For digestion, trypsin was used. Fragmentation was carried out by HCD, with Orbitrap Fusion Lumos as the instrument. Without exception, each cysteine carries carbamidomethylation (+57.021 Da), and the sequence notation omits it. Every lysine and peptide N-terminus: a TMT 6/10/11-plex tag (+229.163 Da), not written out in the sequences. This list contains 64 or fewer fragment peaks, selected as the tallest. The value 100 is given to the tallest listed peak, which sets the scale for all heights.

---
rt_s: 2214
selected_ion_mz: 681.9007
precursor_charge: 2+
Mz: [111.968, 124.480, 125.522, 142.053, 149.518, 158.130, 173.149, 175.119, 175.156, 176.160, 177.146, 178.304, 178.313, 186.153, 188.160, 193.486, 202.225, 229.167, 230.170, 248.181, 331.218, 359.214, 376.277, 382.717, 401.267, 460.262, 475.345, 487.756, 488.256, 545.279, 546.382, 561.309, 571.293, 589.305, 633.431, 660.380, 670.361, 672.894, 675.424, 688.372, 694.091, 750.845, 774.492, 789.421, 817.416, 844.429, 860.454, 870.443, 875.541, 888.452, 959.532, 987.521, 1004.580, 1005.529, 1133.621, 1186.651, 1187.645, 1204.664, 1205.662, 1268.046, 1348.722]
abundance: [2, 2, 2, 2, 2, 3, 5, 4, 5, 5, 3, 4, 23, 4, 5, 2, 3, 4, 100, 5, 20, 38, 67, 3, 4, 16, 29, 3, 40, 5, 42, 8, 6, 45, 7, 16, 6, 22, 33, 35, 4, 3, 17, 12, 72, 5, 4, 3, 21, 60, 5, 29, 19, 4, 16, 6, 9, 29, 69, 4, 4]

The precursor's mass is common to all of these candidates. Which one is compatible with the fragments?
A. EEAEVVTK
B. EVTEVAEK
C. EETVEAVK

C, i.e. EETVEAVK. The number of matched b and y ions is 6 for A, 6 for B and 14 for C.

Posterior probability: 99%
Fragment assignments: {"230.170": "whole tag", "331.218": "a1", "359.214": "b1", "376.277": "y1", "460.262": "a2", "475.345": "y2", "488.256": "b2", "546.382": "y3", "561.309": "a3", "571.293": "b3-H2O", "589.305": "b3", "660.380": "a4", "670.361": "b4-H2O", "672.894": "p-H2O^2", "675.424": "y4", "688.372": "b4", "774.492": "y5", "789.421": "a5", "817.416": "b5", "860.454": "a6", "870.443": "b6-H2O", "875.541": "y6", "888.452": "b6", "959.532": "a7", "987.521": "b7", "1004.580": "y7"}